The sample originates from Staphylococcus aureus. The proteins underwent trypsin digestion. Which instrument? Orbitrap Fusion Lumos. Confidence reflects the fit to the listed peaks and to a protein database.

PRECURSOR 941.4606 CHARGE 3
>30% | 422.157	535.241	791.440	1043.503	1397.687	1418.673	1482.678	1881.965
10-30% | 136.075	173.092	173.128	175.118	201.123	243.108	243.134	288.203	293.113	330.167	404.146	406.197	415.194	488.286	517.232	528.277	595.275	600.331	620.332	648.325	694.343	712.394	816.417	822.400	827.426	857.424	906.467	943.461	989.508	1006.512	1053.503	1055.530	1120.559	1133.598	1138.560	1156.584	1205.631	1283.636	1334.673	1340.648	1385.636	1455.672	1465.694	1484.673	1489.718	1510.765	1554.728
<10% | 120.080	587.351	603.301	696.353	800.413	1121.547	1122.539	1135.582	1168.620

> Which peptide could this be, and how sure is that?
TAISQVEAGADIIAPSNMM[Oxidation]DGFVAEIR
Probability correct: 0.95

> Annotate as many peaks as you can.
120.080: imm F, 173.092: b2+, 175.118: y1+, 288.203: y2+, 488.286: y4+, 587.351: y5+, 600.331: b6+, 791.440: y7+, 800.413: b8+, 906.467: y8+, 989.508: y9-CH4SO+, 1043.503: b11+, 1053.503: y9+, 1138.560: b12-H2O+, 1156.584: b12+, 1418.673: y13-CH4SO+, 1482.678: y13+, 1489.718: y14-CH4SO+

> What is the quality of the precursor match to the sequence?
The error is -0.9 ppm relative to the theoretical m/z of 941.4615.